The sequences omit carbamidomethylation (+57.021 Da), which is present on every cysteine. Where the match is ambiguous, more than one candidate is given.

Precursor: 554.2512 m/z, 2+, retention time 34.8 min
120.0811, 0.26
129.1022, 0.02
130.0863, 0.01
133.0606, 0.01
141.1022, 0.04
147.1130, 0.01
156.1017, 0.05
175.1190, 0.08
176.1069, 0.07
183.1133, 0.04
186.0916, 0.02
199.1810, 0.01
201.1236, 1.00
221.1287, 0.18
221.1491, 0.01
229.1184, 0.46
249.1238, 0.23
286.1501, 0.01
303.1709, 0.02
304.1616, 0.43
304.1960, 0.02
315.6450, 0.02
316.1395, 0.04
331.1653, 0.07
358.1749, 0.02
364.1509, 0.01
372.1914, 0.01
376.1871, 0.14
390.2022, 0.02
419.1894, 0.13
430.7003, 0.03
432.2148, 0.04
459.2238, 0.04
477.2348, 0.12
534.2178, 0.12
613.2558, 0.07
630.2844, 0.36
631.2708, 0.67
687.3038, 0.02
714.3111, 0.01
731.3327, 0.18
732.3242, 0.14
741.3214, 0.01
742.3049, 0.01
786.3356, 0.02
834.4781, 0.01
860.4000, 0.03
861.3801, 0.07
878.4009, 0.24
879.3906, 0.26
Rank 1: DIFTPN(+0.98)DER
Probability correct: 99%
Lower-ranked matches: none
Mods: deamidation on N6 | Share of listed intensity explained: 76% | Source protein: Exocyst complex component 1 (EXOC1, Q9NV70) | Protein positions: 11-19 | Organism: Homo sapiens | Observed mass: 1106.488 Da
Identified fragments: 201.12 is a2; 631.27 is y5; 229.12 is b2; 304.16 is y2; 120.08 is imm. F; 879.39 is y7; 249.12 is internal FT; 221.13 is internal FT-CO; 376.19 is b3; 732.32 is y6; 419.19 is y3; 477.23 is b4; 534.22 is y4; 175.12 is y1; 613.26 is y5-H2O; 861.38 is y7-H2O; 316.14 is y5²⁺; 459.22 is b4-H2O; 786.34 is b7-H2O; 358.17 is b3-H2O; 286.15 is y2-H2O; 714.31 is y6-H2O

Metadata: The sample was obtained from Homo sapiens. The peptides result from digestion with trypsin. Method used for fragmentation: HCD.